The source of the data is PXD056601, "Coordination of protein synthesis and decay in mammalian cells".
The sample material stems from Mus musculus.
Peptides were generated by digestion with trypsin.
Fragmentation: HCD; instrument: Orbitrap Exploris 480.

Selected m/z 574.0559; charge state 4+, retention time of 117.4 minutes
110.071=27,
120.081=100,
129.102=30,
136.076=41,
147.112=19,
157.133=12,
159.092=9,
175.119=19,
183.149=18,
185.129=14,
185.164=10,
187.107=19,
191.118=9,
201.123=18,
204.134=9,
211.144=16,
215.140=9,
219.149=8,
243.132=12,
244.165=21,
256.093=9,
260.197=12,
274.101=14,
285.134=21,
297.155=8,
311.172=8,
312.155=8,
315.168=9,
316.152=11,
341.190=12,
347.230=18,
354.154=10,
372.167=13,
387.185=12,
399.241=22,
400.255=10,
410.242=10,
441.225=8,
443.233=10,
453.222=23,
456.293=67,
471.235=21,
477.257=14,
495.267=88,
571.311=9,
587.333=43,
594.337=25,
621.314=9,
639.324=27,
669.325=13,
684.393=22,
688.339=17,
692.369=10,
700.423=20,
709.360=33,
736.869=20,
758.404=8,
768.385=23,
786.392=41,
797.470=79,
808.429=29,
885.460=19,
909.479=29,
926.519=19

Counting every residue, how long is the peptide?
Its length is 22 residues.

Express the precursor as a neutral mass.
Neutral mass = 4 × (m/z − 1.00728) = 2292.194 Da.

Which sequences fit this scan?
FHSVPAFVLASDLTVDVPGHGK [high]

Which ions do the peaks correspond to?
110.071 (Imm-H) | 120.081 (Imm-F) | 129.102 (y(1)-18) | 147.112 (y(1)) | 157.133 (int LA-28) | 185.129 (int LA) | 187.107 (y(2)-17) | 201.123 (int TV) | 204.134 (y(2)) | 215.140 (int LT) | 256.093 (int ASD-18) | 274.101 (int ASD) | 285.134 (b(2)) | 312.155 (int DVP) | 316.152 (int SDL) | 341.190 (y(3)) | 354.154 (b(3)-18) | 372.167 (b(3)) | 387.185 (int LASD) | 443.233 (b(8)(2+)) | 453.222 (b(4)-18) | 471.235 (b(4)) | 495.267 (y(5)) | 594.337 (y(6)) | 621.314 (b(6)-18) | 639.324 (b(6)) | 709.360 (y(7)) | 768.385 (b(7)-18) | 786.392 (b(7)) | 808.429 (y(8)) | 885.460 (b(8)) | 909.479 (y(9))
Likely co-fragmented peptide: LKEAELLEPLMPAIR, charge 3, m/z 575.00; its peaks: 175.119 (y(1)) | 456.293 (y(4)) | 571.311 (b(5)) | 587.333 (y(5)) | 684.393 (b(6)) | 797.470 (b(7)) | 926.519 (b(8))